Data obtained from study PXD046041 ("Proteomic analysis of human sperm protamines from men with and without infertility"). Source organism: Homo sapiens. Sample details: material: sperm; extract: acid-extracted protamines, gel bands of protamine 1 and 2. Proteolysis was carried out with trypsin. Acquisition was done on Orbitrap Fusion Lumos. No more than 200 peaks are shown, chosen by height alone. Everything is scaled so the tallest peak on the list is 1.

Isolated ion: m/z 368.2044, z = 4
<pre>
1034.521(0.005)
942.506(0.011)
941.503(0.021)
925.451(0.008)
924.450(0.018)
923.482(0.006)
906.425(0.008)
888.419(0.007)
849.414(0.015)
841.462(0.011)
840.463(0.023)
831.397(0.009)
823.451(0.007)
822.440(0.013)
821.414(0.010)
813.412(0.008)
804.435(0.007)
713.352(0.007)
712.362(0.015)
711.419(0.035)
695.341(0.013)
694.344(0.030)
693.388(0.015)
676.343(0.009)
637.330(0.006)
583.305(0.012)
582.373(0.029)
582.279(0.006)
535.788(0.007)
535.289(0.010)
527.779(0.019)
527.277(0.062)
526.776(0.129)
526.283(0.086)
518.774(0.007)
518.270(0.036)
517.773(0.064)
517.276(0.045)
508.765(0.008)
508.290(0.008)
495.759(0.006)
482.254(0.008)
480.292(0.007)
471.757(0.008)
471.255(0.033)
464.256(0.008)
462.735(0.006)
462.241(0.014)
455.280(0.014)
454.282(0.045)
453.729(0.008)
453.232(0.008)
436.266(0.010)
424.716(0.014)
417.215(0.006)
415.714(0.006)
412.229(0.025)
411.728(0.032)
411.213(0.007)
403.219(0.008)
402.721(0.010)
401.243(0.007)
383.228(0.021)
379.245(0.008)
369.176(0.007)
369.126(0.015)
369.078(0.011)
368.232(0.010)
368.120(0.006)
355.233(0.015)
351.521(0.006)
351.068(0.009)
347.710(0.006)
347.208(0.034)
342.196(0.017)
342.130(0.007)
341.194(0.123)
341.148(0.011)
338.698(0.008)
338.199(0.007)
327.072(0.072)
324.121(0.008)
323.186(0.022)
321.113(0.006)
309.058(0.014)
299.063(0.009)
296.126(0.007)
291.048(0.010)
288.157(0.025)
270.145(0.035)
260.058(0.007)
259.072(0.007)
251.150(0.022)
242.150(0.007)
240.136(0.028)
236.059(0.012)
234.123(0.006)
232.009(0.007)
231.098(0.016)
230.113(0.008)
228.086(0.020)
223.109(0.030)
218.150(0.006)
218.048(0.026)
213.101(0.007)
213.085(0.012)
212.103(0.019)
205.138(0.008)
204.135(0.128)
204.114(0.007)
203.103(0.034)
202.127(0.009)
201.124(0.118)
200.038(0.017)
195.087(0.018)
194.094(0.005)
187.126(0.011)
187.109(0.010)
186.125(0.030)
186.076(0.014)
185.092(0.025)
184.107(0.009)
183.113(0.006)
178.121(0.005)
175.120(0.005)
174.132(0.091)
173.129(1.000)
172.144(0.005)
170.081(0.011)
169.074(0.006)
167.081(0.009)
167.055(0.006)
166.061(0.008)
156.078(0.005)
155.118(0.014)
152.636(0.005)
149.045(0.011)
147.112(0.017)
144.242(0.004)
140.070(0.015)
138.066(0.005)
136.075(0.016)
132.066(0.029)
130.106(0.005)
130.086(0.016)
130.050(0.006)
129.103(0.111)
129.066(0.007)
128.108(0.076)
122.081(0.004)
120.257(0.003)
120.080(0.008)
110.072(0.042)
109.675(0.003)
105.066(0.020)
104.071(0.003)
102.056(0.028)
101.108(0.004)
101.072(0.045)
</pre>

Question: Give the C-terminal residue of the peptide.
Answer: The residue is lysine (K).

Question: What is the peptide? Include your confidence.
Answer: {"SISIQTEEKIHGK": "very high, 99%"}

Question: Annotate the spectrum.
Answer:
147.112  y1 +K
204.135  y2 +G
341.194  y3 +H
454.282  y4 +I
582.373  y5 +K
711.419  y6 +E
840.463  y7 +E
941.503  y8 +T
471.255  y8^2+
535.289  y9^2+ +Q
201.124  b2 +SI
288.157  b3 +S
401.243  b4 +I
888.419  b8
508.765  b9^2+ +K
129.103  y1-H2O
130.086  y1-NH3
186.125  y2-H2O
187.109  y2-NH3
323.186  y3-H2O
436.266  y4-H2O
347.208  y6-H2O^2+
822.440  y7-H2O
411.728  y7-H2O^2+
923.482  y8-H2O
526.283  y9-H2O^2+
526.776  y9-NH3^2+
583.305  y10-NH3^2+
183.113  b2-H2O
270.145  b3-H2O
383.228  b4-H2O
173.129  a2
195.087  int. HG
203.103  int. TE-CO
212.103  int. QT-H2O
230.113  int. QT
231.098  int. TE
242.150  int. IQ
251.150  int. IH
379.245  int. KIH
508.290  int. EKIH
101.072  Imm-Q
101.108  Imm-K
102.056  Imm-E
110.072  Imm-H
130.106  y1-H2O isotope
174.132  a2 isotope
202.127  b2 isotope
205.138  y2 isotope
342.196  y3 isotope
347.710  y6-H2O^2+ isotope
412.229  y7-H2O^2+ isotope
471.757  y8^2+ isotope
527.277  y9-NH3^2+ isotope
527.779  y9-NH3^2+ 2nd isotope
535.788  y9^2+ isotope
841.462  y7 isotope
942.506  y8 isotope

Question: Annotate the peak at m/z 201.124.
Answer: The signal at m/z 201.124 corresponds to b2, namely the first 2 residues (SI), charge 1+.

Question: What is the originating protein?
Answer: Semenogelin-2 (SEMG2, Q02383), residues 313 to 325.

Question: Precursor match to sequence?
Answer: The theoretical value, m/z 368.2044, yields a relative error of 0.0 ppm.